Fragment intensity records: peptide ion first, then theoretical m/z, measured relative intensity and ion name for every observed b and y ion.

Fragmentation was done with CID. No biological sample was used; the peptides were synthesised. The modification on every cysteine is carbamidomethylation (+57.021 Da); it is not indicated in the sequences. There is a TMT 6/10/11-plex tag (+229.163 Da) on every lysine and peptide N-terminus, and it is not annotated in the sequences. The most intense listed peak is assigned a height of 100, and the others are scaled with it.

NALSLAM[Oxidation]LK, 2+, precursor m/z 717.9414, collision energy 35
344.213 33 b1
376.276 33 y1
415.250 67 b2
489.360 33 y2
528.334 100 b3
615.366 67 b4
799.488 67 b6
907.548 67 y6

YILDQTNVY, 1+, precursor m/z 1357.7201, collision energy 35
393.234 4 b1
506.318 11 b2
619.402 14 b3
734.429 74 b4
862.487 23 b5
963.535 20 b6
1077.578 56 b7
1176.646 100 b8

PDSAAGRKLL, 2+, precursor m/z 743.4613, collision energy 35
442.250 58 b2
443.805 13 y6^2
479.324 1 y7^2
522.840 100 y8^2
529.282 5 b3
580.353 2 y9^2
600.319 7 b4
602.444 10 y3
621.372 13 b8^2
671.356 7 b5
677.914 30 b9^2
728.378 6 b6
758.545 2 y4
815.566 6 y5
884.479 6 b7
886.604 8 y6
957.641 5 y7
1044.673 61 y8
1159.700 3 y9

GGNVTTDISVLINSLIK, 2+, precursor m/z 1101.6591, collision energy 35
376.276 100 y1
458.256 17 b3
489.360 14 y2
557.324 17 b4
602.444 10 y3
608.397 1 y9^2
658.372 12 b5
664.939 1 y10^2
689.476 33 y4
722.453 3 y11^2
759.420 11 b6
772.977 1 y12^2
803.519 26 y5
823.500 4 y13^2
873.035 8 y14^2
874.447 97 b7
916.603 25 y6
987.531 26 b8
1029.687 29 y7
1074.563 24 b9
1128.755 10 y8
1173.631 19 b10
1215.787 32 y9
1286.715 26 b11
1328.871 47 y10
1399.799 12 b12
1443.898 12 y11
1513.842 7 b13
1544.946 10 y12
1600.874 4 b14
1645.994 12 y13
1713.958 10 b15
1745.062 4 y14
1827.042 10 b16

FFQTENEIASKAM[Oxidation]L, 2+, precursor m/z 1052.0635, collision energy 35
377.239 14 b1
652.366 29 b3
794.464 29 y5
863.948 14 y13^2
865.501 29 y6
877.480 71 b11^2
882.456 29 b5
912.998 100 b12^2
978.586 43 y7
986.516 86 b13^2
996.499 29 b6
1125.541 29 b7
1221.671 14 y9
1238.625 29 b8
1309.663 29 b9
1451.761 14 y11